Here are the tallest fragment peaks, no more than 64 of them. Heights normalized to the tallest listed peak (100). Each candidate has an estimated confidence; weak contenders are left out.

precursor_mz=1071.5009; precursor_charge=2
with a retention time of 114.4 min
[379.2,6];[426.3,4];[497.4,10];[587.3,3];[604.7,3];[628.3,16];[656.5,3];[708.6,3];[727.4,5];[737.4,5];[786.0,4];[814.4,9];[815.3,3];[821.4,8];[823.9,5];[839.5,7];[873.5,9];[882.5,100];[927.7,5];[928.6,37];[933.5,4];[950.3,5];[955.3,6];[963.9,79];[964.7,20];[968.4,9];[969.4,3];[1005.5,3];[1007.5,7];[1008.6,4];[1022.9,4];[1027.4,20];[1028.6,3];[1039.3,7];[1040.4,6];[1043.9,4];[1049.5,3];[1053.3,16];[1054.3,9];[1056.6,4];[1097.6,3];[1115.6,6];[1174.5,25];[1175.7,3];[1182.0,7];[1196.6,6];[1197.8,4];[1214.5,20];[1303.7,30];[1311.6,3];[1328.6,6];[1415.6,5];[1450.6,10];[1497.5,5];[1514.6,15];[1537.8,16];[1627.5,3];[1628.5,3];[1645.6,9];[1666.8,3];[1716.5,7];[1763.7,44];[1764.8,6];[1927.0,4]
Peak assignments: 426.3 (y3), 497.4 (y4), 628.3 (y5), 727.4 (y6), 814.4 (y7), 928.6 (y8), 1027.4 (y9), 1174.5 (y10), 1303.7 (y11), 1450.6 (y12), 1537.8 (y13), 1666.8 (y14), 1763.7 (y15), 882.5 (y15^2), 1927.0 (y16), 963.9 (y16^2), 379.2 (b3), 839.5 (b7), 968.4 (b8), 1115.6 (b9), 1214.5 (b10), 1328.6 (b11), 1415.6 (b12), 1514.6 (b13), 1645.6 (b14), 873.5 (y15-H2O^2), 587.3 (b5-H2O), 821.4 (b7-H2O), 950.3 (b8-H2O), 1097.6 (b9-H2O), 1196.6 (b10-H2O), 1311.6 (b11-NH3), 815.3 (y7 13C), 969.4 (b8 13C), 1028.6 (y9 13C), 1175.7 (y10 13C), 1197.8 (b10-H2O 13C), 1764.8 (y15 13C)
Match: SQYPESFEFVNSVMAC[+57.0215]LK[+6.0201] (prob. 99%)
Modifications: carbamidomethylation on C16 and a heavy SILAC label on K18 | Formula: C89[13C]6H142N22O30S2 | Monoisotopic mass: 2140.9905 Da | Precursor error: -1.5 ppm | Intensity explained: 79% | Protein: Prephenate dehydrogenase [NADP(+)] (TYR1, P20049) | Protein positions: 151-168 | Measured neutral mass: 2140.987 Da | Order not fixed by the main ion series: S1-Q2, C16-K18

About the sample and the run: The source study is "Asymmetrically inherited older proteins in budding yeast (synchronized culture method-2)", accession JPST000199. The sample comes from Saccharomyces cerevisiae. Proteins were digested with trypsin. Instrument | LTQ Orbitrap. Expect fragment mass errors of up to 0.5 m/z.